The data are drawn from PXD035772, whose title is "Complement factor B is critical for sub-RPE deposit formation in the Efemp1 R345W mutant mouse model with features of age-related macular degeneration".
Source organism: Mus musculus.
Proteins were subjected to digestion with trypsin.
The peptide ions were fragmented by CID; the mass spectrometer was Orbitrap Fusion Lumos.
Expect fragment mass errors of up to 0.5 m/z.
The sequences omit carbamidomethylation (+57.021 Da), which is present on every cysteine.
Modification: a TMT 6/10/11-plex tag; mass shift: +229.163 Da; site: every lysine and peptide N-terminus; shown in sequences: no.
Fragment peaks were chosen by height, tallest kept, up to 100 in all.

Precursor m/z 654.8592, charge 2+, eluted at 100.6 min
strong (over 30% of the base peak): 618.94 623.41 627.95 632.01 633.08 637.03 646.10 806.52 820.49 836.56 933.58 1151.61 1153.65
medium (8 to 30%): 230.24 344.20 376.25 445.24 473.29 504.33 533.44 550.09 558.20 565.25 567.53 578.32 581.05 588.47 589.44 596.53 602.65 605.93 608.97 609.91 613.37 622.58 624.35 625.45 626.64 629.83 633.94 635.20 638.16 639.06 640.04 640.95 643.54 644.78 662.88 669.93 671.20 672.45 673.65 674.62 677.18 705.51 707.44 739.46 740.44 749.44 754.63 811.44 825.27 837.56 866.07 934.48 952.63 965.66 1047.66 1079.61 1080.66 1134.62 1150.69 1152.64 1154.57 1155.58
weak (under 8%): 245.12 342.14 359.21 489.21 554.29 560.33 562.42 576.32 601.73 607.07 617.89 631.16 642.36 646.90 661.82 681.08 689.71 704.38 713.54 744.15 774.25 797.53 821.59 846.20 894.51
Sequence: NESFLLNSR (prob. 0.99)
Formula: C54[13C]4H94N15[15N]O18 | Error: +0.1 ppm | Share of listed intensity explained: 25% | Bond coverage: 8 of 8
Fragment annotation:
b1+	344.20
y3-NH3+	359.21
y3+	376.25
a2+	445.24
b2+	473.29
y4+	489.21
b3+	560.33
parent-H2O++	646.10
b4+	707.44
y6+	749.44
b5+	820.49
b5+ 13C	821.59
y7+	836.56
y7+ 13C	837.56
b6+	933.58
b6+ 13C	934.48
y8+	965.66
b7+	1047.66
b8+	1134.62